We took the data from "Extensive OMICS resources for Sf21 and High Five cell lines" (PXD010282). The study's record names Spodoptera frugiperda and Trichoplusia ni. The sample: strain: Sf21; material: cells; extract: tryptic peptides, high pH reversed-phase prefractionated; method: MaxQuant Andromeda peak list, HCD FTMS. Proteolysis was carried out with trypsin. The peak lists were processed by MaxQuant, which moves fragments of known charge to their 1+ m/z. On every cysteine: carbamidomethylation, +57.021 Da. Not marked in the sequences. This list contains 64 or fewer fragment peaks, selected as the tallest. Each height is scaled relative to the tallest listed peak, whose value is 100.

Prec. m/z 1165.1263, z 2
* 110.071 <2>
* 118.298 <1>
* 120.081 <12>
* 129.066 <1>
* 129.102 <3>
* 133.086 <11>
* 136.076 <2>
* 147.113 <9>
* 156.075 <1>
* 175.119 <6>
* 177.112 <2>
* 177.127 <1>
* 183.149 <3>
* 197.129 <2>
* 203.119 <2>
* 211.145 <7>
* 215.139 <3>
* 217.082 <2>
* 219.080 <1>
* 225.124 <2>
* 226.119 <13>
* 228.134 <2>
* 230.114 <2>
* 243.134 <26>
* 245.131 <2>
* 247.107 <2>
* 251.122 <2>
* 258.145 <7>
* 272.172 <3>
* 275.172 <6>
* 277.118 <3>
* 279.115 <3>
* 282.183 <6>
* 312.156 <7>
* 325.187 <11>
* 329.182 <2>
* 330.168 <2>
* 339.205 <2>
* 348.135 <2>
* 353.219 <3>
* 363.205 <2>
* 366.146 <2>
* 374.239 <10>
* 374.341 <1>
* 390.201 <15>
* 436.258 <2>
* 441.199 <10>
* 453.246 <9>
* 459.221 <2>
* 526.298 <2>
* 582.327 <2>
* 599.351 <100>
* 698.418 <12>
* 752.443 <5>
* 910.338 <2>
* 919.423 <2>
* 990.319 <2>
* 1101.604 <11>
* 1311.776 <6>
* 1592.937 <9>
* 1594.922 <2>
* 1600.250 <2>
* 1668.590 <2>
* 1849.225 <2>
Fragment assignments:
147.11  y1 +K
275.17  y2 +Q
374.24  y3 +V
599.35  y5 +PQ
698.42  y6 +V
1592.94  y15
243.13  b2 +LE
390.20  b3 +F
129.10  y1-H2O
258.15  y2-NH3
582.33  y5-NH3
225.12  b2-H2O
215.14  a2
183.15  PL-CO internal
197.13  VP internal
211.15  PL internal
217.08  SE internal
219.08  MS internal
226.12  PQ internal
228.13  LN internal
251.12  FM-CO internal
277.12  EF internal
279.12  FM internal
282.18  PLA internal
325.19  VPQ internal
329.18  TLN internal
348.14  FMS-H2O internal
353.22  PLAA internal
366.15  FMS internal
453.25  PQVQ internal
120.08  imm(F)
Call: LEFMSEPLAATLNTLVPQVQK (confidence 90%)
Calculated mass: 2328.2399 Da
Precursor error: -0.8 ppm
Cleavages seen: 8 of 20
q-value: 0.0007